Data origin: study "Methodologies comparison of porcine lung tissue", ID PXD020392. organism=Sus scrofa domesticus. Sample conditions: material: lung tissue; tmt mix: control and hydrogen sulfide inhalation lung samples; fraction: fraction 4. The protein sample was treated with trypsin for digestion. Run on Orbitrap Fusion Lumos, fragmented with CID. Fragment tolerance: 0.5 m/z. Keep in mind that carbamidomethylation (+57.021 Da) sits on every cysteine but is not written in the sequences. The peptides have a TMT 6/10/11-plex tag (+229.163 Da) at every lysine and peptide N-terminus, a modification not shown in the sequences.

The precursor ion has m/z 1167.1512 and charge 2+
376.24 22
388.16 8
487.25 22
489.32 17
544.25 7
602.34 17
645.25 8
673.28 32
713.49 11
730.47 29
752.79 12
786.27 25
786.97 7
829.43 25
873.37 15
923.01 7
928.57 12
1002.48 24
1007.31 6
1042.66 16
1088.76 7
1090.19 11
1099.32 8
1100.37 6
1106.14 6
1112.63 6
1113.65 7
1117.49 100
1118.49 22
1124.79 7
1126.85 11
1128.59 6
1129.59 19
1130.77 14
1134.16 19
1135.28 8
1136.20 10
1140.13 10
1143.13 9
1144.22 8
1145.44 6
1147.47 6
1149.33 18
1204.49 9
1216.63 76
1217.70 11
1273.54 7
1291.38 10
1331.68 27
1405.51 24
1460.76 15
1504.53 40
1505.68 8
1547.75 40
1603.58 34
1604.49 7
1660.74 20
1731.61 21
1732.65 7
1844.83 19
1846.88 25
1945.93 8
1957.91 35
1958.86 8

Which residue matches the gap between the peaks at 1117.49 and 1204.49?
gap=87.00; residue=serine (S); residue mass=87.03

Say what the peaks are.
y1 +K (376.24) | y2 +I (489.32) | y3 +L (602.34) | y4 +Q (730.47) | y5 +V (829.43) | y6 +V (928.57) | y7 +N (1042.66) | y8 +S (1129.59) | y9 +S (1216.63) | y10 +D (1331.68) | y11 +E (1460.76) | y12 +S (1547.75) | y13 +L (1660.74) | y15 +GE (1846.88) | y16 +V (1945.93) | b2 +SA (388.16) | b3 +V (487.25) | b4 +G (544.25) | b5 +E (673.28) | b6 +L (786.27) | b7 +S (873.37) | b8 +E (1002.48) | b9 +D (1117.49) | b10 +S (1204.49) | b11 +S (1291.38) | b12 +N (1405.51) | b13 +V (1504.53) | b14 +V (1603.58) | b15 +Q (1731.61) | b16 +L (1844.83) | b17 +I (1957.91) | y8-NH3 (1112.63) | b9-H2O (1099.32) | b11-H2O (1273.54) | a5 (645.25) | b9-H2O iso1 (1100.37) | b9 iso1 (1118.49) | y8 iso1 (1130.77) | y9 iso1 (1217.70) | b13 iso1 (1505.68) | b14 iso1 (1604.49) | b15 iso1 (1732.65) | b17 iso1 (1958.86)

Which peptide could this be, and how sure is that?
SAVGELSEDSSNVVQLIK (confidence 99%)

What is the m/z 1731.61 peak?
mz=1731.61; ion=b15; description=the first 15 residues (SAVGELSEDSSNVVQ), charge 1+

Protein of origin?
Integrin beta (A0A8D1F732), residues 462 to 479 (other genes whose proteins hold it: 15).